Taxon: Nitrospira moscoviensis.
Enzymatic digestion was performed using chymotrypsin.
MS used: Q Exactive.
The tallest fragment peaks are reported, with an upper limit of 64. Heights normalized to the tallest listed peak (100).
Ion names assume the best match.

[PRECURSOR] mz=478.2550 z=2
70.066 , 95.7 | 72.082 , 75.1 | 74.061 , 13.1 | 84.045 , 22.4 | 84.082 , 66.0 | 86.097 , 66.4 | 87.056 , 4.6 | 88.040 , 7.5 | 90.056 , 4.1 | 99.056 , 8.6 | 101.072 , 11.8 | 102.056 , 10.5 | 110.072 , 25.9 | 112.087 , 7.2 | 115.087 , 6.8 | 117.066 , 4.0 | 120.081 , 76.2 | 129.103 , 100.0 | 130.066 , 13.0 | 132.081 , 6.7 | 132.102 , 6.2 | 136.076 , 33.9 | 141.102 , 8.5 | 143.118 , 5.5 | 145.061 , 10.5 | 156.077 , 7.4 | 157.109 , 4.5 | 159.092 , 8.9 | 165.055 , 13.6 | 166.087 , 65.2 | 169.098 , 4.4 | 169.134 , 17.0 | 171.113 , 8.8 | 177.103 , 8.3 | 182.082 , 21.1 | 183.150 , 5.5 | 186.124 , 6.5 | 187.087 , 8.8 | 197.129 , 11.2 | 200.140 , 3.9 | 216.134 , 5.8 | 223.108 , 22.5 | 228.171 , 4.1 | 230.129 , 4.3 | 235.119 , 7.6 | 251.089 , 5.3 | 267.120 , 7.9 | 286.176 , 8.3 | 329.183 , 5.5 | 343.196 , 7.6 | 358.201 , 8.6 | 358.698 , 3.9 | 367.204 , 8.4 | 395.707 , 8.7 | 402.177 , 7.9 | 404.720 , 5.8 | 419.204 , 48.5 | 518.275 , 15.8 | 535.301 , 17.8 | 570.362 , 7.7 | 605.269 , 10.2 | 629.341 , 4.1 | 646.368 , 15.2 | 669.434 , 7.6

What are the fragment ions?
imm. V	72.08
imm. K-NH3	84.08
imm. D	88.04
imm. R-NH3	112.09
imm. F	120.08
y1	166.09
y2	223.11
int(DVK)	343.20
b6-H2O^2	358.20
b6^2	367.20
b3-NH3	402.18
b3	419.20
b4	518.28
b5-NH3	629.34
b5	646.37

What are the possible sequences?
RFDVKSGF
Match probability: 0.99
Other candidates: -